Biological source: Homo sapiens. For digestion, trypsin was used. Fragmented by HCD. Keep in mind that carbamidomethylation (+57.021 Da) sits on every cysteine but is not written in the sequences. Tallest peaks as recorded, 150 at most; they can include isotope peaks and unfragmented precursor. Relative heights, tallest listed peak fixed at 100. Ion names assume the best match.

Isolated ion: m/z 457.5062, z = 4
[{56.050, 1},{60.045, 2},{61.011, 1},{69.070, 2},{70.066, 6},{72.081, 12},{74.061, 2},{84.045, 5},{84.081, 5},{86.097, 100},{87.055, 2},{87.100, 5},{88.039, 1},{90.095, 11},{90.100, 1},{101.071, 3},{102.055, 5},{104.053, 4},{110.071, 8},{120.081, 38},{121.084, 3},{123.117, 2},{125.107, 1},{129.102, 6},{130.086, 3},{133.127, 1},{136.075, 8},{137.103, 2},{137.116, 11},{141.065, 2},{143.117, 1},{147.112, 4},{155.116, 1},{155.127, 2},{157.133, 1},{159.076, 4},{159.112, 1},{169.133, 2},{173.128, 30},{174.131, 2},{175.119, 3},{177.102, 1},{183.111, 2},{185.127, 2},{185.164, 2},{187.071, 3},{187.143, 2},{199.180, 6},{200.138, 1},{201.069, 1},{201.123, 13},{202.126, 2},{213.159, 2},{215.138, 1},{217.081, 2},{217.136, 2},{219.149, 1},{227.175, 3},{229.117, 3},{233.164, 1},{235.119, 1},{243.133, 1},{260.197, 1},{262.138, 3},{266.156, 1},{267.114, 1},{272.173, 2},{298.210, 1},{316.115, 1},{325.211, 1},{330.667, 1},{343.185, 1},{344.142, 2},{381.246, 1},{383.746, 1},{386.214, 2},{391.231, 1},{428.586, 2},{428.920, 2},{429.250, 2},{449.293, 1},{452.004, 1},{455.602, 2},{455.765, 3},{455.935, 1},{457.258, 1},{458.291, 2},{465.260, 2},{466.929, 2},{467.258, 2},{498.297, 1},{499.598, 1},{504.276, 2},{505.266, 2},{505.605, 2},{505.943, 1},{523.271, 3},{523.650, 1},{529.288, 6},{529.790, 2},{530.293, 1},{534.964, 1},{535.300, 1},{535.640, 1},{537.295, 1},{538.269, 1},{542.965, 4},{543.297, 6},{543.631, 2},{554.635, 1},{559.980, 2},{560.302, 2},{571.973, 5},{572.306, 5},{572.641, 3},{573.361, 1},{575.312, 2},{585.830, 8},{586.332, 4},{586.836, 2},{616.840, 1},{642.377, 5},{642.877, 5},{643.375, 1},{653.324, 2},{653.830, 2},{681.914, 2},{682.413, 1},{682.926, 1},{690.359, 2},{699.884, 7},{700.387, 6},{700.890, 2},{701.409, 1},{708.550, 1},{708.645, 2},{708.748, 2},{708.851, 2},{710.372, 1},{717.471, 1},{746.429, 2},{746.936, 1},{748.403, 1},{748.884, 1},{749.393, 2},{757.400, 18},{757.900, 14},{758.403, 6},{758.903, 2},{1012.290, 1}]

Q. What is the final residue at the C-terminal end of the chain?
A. Residue: arginine (R).

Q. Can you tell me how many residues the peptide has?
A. It has 15 residues.

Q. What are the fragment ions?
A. Imm-L/I at 86.097, a2 at 173.128, y12++ at 757.400, y12++ M+1 at 757.900, b2 at 201.123, Imm-H at 110.071, y9++ at 585.830, y11++ at 699.884, Imm-P at 70.066, int. LL-CO at 199.180, y8++ at 529.288, y12++ M+2 at 758.403, y11++ M+1 at 700.387, y13+++ M+1 at 543.297, Imm-Q-NH3 at 84.045, y10++ at 642.377, Imm-L/I M+1 at 87.100, y14+++ M+1 at 572.306, y10++ M+1 at 642.877, y14+++ at 571.973, y13+++ at 542.965, y9++ M+1 at 586.332, y4 at 523.271, Imm-Q at 101.071, y14+++ M+2 at 572.641, int. LL at 227.175, y1 at 175.119, y4++ at 262.138, int. LD at 229.117, b2-H2O at 183.111, y13+++ M+2 at 543.631, y12++ M+3 at 758.903, y8++ M+1 at 529.790, y11+++ at 466.929, y12+++ at 505.266, int. LDD at 344.142, y2 at 272.173, y12+++ M+1 at 505.605, a2 M+1 at 174.131, Imm-S at 60.045, y10+++ M+1 at 428.920, y11++ M+2 at 700.890, y3 at 386.214, y10+++ at 428.586, y7++ at 465.260, b2 M+1 at 202.126, y9++ M+2 at 586.836, Imm-N at 87.055, Imm-D at 88.039, y12-NH3++ at 748.884, y12+++ M+2 at 505.943, y12-H2O++ at 748.403, y10++ M+2 at 643.375, y8++ M+2 at 530.293, y5++ at 330.667

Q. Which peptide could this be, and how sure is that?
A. LSLDDLLQRLHHNPR
Confidence in the match: 0.99
Competing matches: n/a

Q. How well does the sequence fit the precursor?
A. A theoretical m/z of 457.5051 puts the error at +2.5 ppm.

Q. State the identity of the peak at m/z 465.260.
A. Peak m/z 465.260 -> y7++: the last 7 residues (RLHHNPR), charge 2+.